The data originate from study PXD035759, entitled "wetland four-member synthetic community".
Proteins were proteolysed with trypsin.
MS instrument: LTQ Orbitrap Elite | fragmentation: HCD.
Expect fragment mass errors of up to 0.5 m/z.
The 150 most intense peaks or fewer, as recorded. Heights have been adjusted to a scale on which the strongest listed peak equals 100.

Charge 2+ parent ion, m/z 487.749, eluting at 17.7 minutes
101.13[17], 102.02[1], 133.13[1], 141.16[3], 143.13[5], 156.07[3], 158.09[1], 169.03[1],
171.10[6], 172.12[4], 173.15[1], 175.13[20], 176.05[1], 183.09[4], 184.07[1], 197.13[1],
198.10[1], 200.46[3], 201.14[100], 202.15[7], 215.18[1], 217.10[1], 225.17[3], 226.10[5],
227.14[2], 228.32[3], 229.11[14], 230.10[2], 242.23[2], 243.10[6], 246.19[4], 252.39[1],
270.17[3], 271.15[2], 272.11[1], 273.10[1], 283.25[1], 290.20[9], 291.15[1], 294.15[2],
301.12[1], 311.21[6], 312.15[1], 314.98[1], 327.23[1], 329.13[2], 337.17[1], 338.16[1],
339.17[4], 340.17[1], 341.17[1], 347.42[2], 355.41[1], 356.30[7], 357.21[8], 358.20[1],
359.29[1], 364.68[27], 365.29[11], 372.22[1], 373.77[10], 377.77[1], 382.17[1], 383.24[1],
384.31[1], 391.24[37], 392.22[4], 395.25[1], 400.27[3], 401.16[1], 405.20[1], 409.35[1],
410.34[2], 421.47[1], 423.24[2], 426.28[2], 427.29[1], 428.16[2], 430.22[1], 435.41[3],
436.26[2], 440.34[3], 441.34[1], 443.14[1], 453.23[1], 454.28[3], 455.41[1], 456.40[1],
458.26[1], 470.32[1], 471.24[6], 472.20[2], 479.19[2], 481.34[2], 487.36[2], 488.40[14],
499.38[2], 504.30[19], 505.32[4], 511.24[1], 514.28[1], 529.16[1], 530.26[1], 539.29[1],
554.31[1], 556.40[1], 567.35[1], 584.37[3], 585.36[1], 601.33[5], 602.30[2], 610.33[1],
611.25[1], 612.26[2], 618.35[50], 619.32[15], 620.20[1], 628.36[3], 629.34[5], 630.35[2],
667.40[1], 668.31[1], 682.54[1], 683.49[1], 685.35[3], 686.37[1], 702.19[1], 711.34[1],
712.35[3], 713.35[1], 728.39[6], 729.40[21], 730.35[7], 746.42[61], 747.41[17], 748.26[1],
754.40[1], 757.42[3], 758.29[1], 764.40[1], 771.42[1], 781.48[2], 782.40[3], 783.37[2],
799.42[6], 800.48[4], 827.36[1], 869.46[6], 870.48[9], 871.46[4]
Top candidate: DIQNITDR, almost certain
Modifications: none | Monoisotopic mass: 973.4829 Da | Matched intensity: 63% | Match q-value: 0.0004 | Protein: Ribosome-recycling factor (frr, B8I6D5) | Residues: 159-166 | Species: Ruminiclostridium cellulolyticum | Precursor neutral mass: 973.483 Da | Order not shown by the fragments: D1-I2
Peaks accounted for:
* 175.13 = y1
* 201.14 = a2
* 229.11 = b2
* 290.20 = y2
* 329.13 = a3
* 339.17 = b3-18
* 357.21 = b3
* 358.20 = b3+i
* 364.68 = y6-18^2
* 373.77 = y6^2
* 391.24 = y3
* 392.22 = y3+i
* 454.28 = b4-17
* 455.41 = b4-17+i
* 471.24 = b4
* 472.20 = b4+i
* 504.30 = y4
* 505.32 = y4+i
* 584.37 = b5
* 585.36 = b5+i
* 601.33 = y5-17
* 602.30 = y5-17+i
* 618.35 = y5
* 619.32 = y5+i
* 685.35 = b6
* 686.37 = b6+i
* 728.39 = y6-18
* 729.40 = y6-17
* 730.35 = y6-17+i
* 746.42 = y6
* 747.41 = y6+i
* 782.40 = b7-18